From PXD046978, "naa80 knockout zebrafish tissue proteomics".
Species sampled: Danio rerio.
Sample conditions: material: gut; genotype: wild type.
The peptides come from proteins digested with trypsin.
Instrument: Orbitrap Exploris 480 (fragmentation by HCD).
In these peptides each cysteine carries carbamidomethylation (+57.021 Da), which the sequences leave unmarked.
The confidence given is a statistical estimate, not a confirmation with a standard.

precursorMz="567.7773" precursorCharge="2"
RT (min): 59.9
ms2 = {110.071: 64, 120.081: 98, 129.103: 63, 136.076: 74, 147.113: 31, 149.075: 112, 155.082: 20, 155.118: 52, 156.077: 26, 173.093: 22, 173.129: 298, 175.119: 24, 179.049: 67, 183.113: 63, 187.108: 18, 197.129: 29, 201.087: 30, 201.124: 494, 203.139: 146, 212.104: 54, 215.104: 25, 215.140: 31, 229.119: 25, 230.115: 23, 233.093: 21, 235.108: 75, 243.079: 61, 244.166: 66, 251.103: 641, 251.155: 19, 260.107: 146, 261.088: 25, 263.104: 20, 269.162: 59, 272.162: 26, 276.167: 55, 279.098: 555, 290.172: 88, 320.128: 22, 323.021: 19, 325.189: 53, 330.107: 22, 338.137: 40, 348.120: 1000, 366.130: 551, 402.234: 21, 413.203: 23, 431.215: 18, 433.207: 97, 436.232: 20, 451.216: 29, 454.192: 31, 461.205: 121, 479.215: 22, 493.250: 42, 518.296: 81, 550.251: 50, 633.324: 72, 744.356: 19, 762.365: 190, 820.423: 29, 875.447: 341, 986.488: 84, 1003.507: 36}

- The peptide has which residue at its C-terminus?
  Arginine, R.

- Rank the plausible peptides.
  MQIEDLETR
ID confidence: 0.99

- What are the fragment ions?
  y1 175.12
b2-NH3 243.08
b2 260.11
y2 276.17
y8-H2O^2 493.25
y4 518.30
y5 633.32
y6-H2O 744.36
y6 762.37
y7 875.45
y8-NH3 986.49
y8 1003.51

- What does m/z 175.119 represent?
  m/z 175.119 = y1; the last residue (R), charge 1+.

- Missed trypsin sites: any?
  None.